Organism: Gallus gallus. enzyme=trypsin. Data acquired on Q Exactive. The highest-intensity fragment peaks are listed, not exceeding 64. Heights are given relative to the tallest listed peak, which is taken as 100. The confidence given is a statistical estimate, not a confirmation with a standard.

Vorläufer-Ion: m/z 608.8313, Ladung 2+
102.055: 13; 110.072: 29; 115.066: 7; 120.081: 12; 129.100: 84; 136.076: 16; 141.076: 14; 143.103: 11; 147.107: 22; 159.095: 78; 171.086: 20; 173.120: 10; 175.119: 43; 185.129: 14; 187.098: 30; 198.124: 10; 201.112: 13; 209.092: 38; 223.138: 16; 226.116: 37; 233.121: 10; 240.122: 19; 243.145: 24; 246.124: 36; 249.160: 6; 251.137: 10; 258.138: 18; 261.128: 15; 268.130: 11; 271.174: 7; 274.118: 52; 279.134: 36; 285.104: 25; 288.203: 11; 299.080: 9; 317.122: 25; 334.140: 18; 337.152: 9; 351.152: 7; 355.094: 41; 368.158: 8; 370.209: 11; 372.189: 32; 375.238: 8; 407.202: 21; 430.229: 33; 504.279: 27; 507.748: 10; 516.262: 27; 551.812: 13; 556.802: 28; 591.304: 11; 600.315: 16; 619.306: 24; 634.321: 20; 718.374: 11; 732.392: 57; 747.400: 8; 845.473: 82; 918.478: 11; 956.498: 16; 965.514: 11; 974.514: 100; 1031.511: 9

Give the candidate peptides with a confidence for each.
NKEILDESLR
P(correct): 99%

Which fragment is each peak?
974.51 y8, 845.47 y7, 732.39 y6, 175.12 y1, 226.12 b2-NH3, 372.19 b3, 504.28 y4, 243.15 b2, 619.31 y5, 600.32 p-NH3²⁺, 956.50 y8-H2O, 102.06 E immonium, 551.81 y9²⁺, 288.20 y2, 375.24 y3, 271.17 y2-NH3

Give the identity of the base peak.
The annotation at m/z 974.514 is y8, which stands for the last 8 residues (EILDESLR), charge 1+.